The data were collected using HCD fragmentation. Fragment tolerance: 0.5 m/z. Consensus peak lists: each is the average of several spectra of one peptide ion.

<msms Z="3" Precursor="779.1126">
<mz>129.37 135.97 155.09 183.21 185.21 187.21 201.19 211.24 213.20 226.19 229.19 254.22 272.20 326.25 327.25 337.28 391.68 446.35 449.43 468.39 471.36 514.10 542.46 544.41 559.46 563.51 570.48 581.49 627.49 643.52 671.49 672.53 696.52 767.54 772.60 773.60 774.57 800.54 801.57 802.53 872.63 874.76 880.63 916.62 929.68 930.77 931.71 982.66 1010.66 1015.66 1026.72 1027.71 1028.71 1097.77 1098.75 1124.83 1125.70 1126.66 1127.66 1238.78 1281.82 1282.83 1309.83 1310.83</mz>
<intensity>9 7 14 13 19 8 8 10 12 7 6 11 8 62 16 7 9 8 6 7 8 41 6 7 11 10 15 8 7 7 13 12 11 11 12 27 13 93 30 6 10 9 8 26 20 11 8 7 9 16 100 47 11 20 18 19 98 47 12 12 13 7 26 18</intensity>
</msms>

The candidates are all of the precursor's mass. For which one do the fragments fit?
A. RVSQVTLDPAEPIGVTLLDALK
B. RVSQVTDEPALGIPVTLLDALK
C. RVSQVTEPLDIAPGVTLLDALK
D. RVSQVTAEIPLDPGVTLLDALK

Candidate C, RVSQVTEPLDIAPGVTLLDALK. b and y ions matched: 9 for A, 10 for B, 19 for C and 13 for D.

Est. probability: 99%
Peak identities:
  446.35 y4
  559.46 y5 +L
  672.53 y6 +L
  773.60 y7 +T
  872.63 y8 +V
  929.68 y9 +G
  1026.72 y10 +P
  514.10 y10^2+
  1097.77 y11 +A
  471.36 b4
  570.48 b5 +V
  671.49 b6 +T
  800.54 b7 +E
  449.43 b8^2+ +P
  1010.66 b9 +L
  1125.70 b10 +D
  563.51 b10^2+
  1238.78 b11 +I
  1309.83 b12 +A
  874.76 y17-H2O^2+
  326.25 b3-NH3
  643.52 a6
  982.66 a9
  774.57 y7 13C
  801.57 b7 13C
  930.77 y9 13C
  1027.71 y10 13C
  1098.75 y11 13C
  1126.66 b10 13C
  1310.83 b12 13C